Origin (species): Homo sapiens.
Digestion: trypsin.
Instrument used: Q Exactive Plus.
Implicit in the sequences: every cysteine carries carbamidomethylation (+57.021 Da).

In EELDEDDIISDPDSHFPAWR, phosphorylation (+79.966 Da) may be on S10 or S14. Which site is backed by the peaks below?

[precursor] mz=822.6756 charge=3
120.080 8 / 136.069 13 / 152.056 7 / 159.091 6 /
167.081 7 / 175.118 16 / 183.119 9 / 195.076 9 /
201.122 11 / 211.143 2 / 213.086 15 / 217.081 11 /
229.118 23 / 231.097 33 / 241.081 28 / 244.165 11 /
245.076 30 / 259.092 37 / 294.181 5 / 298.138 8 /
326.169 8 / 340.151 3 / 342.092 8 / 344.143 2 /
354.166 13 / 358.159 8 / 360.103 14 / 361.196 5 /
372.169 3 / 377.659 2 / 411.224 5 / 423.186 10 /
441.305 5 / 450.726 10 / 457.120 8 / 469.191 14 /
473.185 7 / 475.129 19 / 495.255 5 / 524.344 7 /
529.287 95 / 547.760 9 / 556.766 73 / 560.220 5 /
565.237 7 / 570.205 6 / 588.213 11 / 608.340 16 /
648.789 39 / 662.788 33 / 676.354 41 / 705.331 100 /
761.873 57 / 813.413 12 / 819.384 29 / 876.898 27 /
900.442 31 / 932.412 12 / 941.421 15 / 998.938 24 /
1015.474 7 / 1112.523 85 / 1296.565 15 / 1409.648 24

Compatible with y9++ at 556.766, y7 at 900.442 and y9 at 1112.523: S10. Not compatible: S14. The residue carrying it is S10: EELDEDDIIS[Phospho]DPDSHFPAWR.

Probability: 0.99
Marked peaks: y12-H3PO4++ at 705.331, y4 at 529.287, y9 at 1112.523, y9++ at 556.766, y13-H3PO4++ at 761.873, y5 at 676.354, y11-H3PO4++ at 648.789, b2 at 259.092, a2 at 231.097, y7 at 900.442, internal-DE at 245.076, y14-H3PO4++ at 819.384, b2-H2O at 241.081, y15-H3PO4++ at 876.898, y17-H3PO4++ at 998.938, y12-H3PO4 at 1409.648, internal-LD at 229.118, internal-DEDD at 475.129, y1 at 175.118, y11-H3PO4 at 1296.565, y16-H3PO4++ at 941.421, internal-DP at 213.086, internal-DED at 360.103, b4-H2O at 469.191, b3-H2O at 354.166, y6 at 813.413, internal-LD-CO at 201.122, internal-DE-CO at 217.081, y7++ at 450.726, y9-H2O++ at 547.760, internal-DED-H2O at 342.092, internal-ELD at 358.159, imm F at 120.080, internal-LDED at 473.185, y8 at 1015.474, imm W at 159.091, y2 at 361.196, internal-ELD-H2O at 340.151, internal-DDI at 344.143